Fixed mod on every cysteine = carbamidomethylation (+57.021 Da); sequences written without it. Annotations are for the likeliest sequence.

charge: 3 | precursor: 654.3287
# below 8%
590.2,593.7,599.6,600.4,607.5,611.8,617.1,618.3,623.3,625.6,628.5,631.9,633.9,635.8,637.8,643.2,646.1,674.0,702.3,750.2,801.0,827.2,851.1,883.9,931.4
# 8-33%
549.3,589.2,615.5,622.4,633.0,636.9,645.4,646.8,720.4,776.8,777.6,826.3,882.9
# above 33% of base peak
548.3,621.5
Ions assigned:
589.2 → y10(2+) or y15(3+)
621.5 → y16(3+)
646.8 → y11(2+)
720.4 → y12(2+)
776.8 → y13(2+)
801.0 → b14(2+)
826.3 → y14(2+)
882.9 → y15(2+)
Peptide matches:
- VPLVLM(ox)N(deam)SFNTHDDTLK (favoured, 65%)
- VPLVLM(ox)NSFN(deam)THDDTLK (outside chance, 25%)
These differ only in where the modification sits.
Observed mass: 1959.964 Da

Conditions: The digestion used trypsin. These are CID spectra. Expect fragment mass errors of up to 0.5 m/z.